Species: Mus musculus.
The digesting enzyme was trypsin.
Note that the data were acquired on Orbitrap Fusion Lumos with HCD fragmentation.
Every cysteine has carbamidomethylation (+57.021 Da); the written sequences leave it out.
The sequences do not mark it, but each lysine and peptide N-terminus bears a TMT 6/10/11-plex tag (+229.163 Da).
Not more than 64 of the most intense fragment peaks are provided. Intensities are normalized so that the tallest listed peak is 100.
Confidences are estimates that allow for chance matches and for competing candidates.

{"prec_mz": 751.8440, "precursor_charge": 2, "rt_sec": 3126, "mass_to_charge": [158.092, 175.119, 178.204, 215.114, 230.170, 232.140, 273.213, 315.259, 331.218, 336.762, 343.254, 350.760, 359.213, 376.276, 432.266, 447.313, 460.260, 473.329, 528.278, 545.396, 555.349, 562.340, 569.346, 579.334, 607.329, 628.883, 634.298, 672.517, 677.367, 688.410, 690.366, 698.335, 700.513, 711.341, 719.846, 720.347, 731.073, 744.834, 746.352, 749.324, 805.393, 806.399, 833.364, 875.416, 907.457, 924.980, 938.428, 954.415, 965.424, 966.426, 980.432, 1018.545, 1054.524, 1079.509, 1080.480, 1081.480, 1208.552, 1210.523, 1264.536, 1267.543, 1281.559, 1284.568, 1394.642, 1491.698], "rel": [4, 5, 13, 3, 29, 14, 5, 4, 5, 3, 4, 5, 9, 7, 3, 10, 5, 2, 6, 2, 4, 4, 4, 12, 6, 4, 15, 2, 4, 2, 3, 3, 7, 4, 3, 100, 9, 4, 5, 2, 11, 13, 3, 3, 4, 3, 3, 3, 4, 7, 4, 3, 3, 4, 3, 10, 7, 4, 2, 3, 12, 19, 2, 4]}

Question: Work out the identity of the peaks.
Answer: 175.119 -> y1, 232.140 -> y2, 634.298 -> y5, 749.324 -> y6, 359.213 -> b1, 460.260 -> b2, 607.329 -> b3, 158.092 -> y1-NH3, 215.114 -> y2-NH3, 1080.480 -> y9-CH4SO, 690.366 -> b4-CH4SO, 805.393 -> b5-CH4SO, 965.424 -> b6-CH4SO, 331.218 -> a1, 432.266 -> a2, 579.334 -> a3, 719.846 -> precursor-CH4SO++, 230.170 -> whole tag

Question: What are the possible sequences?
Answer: {"ETFM(+15.99)DCLEGR": "99%"}
Probable co-eluting peptide: IKPPM(+15.99)CFTEDDAK/3 at m/z 752.41, with 376.276 -> y1, 447.313 -> y2, 562.340 -> y3, 677.367 -> y4, 700.513 -> b2, 907.457 -> y6, 1054.524 -> y7